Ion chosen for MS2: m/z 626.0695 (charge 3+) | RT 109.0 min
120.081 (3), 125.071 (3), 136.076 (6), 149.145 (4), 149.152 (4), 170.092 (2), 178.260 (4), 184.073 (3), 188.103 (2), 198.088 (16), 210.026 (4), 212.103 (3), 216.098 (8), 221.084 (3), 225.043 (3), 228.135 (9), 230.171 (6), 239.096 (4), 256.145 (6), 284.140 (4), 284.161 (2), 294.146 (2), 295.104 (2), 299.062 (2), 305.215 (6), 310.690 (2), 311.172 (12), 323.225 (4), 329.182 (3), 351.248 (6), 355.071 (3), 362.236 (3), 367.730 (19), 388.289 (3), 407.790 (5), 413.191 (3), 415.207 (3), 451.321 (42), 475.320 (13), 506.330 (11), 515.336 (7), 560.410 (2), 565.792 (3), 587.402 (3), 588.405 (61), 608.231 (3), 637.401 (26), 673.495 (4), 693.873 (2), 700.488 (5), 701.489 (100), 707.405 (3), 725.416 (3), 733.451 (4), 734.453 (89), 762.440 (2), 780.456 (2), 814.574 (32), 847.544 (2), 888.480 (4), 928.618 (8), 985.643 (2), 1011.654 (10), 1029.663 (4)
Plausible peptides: {"[+304.2071]-GLLIINTLPWK[+304.2071]": "secure, 99%"}
Modifications: a TMTpro tag on the N-terminus and a TMTpro tag on K11 | Elemental formula: C78[13C]14H152N16[15N]4O20 | Monoisotopic mass: 1875.1843 Da | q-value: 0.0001 | Protein: Alpha-mannosidase 2C1 (Man2c1, Q91W89) | Species: Mus musculus | Observed mass: 1875.187 Da | Order not fixed by the main ion series: none
Marked peaks:
120.081 3 ?
125.071 3 ?
136.076 6 ?
149.145 4 ?
149.152 4 ?
170.092 2 ?
178.260 4 ?
184.073 3 ?
188.103 2 internal NT-CO
198.088 16 internal NT-H2O
210.026 4 ?
212.103 3 ?
216.098 8 internal NT
221.084 3 ?
225.043 3 ?
228.135 9 internal IN
230.171 6 ?
239.096 4 ?
256.145 6 internal PW-CO
284.140 4 internal PW
284.161 2 ?
294.146 2 ?
295.104 2 ?
299.062 2 ?
305.215 6 whole tag
310.690 2 y_2-NH3 2+
311.172 12 internal INT-H2O
323.225 4 ?
329.182 3 internal INT
351.248 6 ?
355.071 3 ?
362.236 3 b_1
367.730 19 y_3 2+
388.289 3 ?
407.790 5 ?
413.191 3 ?
415.207 3 ?
451.321 42 y_1
475.320 13 b_2
506.330 11 ?
515.336 7 ?
560.410 2 a_3
565.792 3 ?
587.402 3 ?
588.405 61 b_3
608.231 3 ?
637.401 26 y_2
673.495 4 a_4
693.873 2 ?
700.488 5 ?
701.489 100 b_4
707.405 3 ?
725.416 3 ?
733.451 4 ?
734.453 89 y_3
762.440 2 ?
780.456 2 ?
814.574 32 b_5
847.544 2 y_4
888.480 4 ?
928.618 8 b_6
985.643 2 ?
1011.654 10 b_7-H2O
1029.663 4 b_7

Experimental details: Sample source (organism): Mus musculus. Sample details: material: heart. The digestion used trypsin. Acquisition: HCD on Orbitrap Fusion Lumos.